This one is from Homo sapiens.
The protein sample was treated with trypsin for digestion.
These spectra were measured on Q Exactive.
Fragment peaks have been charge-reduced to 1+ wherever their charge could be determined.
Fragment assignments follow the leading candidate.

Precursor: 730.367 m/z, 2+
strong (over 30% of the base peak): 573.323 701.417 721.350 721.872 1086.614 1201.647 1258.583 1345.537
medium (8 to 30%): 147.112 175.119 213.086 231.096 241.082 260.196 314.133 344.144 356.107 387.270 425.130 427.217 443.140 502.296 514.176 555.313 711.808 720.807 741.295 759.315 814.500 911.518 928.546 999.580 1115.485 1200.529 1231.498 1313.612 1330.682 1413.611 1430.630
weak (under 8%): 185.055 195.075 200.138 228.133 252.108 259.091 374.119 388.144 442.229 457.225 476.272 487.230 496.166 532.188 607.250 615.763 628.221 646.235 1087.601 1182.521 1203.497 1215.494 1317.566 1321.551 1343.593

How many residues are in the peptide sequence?
Peptide length = 13 residues.

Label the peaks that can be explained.
147.112 = y1, 260.196 = y2, 476.272 = y4, 573.323 = y5, 701.417 = y6, 814.500 = y7, 928.546 = y8, 999.580 = y9, 1086.614 = y10, 1201.647 = y11, 1330.682 = y12, 259.091 = b2, 374.119 = b3, 532.188 = b5, 646.235 = b6, 759.315 = b7, 1200.529 = b11, 1313.612 = b12, 555.313 = y5-H2O, 911.518 = y8-NH3, 241.082 = b2-H2O, 356.107 = b3-H2O, 443.140 = b4-H2O, 514.176 = b5-H2O, 628.221 = b6-H2O, 1182.521 = b11-H2O, 231.096 = a2, 200.138 = int. NL-CO, 228.133 = int. NL, 314.133 = int. PSE, 388.144 = int. DSAN, 427.217 = int. PSEL, 442.229 = int. KPSE

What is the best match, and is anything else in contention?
{"EEDSANLKPSELK": "99%"}

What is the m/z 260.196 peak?
The peak at m/z 260.196 is y2: the last 2 residues (LK), charge 1+.